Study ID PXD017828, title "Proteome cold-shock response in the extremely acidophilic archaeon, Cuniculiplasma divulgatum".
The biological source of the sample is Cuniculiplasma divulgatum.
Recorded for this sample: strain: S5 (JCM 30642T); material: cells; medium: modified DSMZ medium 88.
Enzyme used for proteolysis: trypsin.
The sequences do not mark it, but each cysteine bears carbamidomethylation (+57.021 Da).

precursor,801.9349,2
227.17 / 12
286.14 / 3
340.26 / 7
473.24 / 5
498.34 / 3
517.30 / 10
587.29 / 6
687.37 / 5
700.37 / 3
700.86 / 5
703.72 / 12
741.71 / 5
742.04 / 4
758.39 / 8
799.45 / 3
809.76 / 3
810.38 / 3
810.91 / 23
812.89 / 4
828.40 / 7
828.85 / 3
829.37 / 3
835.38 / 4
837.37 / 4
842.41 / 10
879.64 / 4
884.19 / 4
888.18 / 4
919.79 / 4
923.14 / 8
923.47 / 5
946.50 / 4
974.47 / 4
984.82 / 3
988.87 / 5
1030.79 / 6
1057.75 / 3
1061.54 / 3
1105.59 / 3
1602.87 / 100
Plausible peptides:
1) IGDIVNNTFMPIIR, 60%
Observed mass: 1601.855 Da
Matched peaks:
286.14 b(3)
498.34 y(4)
1105.59 y(9)
1602.87 precursor